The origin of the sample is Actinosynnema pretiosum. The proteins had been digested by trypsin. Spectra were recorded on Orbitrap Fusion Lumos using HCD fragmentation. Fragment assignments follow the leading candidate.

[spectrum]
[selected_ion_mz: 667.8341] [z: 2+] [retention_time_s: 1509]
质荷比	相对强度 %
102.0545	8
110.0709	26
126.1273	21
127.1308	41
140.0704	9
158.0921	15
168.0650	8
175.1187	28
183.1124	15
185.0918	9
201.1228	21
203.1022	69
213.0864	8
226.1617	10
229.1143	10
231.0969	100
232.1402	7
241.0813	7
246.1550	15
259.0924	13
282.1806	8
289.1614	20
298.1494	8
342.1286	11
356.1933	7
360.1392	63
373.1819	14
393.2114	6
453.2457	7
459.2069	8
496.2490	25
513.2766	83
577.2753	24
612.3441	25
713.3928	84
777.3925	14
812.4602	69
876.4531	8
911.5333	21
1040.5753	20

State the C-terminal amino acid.
Arginine, R.

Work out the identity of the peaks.
m/z 175.1187: y(1) +R
m/z 232.1402: y(2) +G
m/z 577.2753: y(5) +PTM(+15.99)
m/z 777.3925: y(7) +TV
m/z 876.4531: y(8) +V
m/z 231.0969: b(2) +TE
m/z 360.1392: b(3) +E
m/z 459.2069: b(4) +V
m/z 158.0921: y(1)-NH3
m/z 513.2766: y(5)-CH4SO
m/z 612.3441: y(6)-CH4SO
m/z 713.3928: y(7)-CH4SO
m/z 812.4602: y(8)-CH4SO
m/z 911.5333: y(9)-CH4SO
m/z 1040.5753: y(10)-CH4SO
m/z 213.0864: b(2)-H2O
m/z 342.1286: b(3)-H2O
m/z 203.1022: a(2)
m/z 102.0545: imm. E

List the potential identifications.
TEEVVTVPTM(+15.99)GR (confidence 0.99)

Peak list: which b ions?
b2, b3 and b4.

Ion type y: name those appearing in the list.
y1, y2, y5, y7 and y8.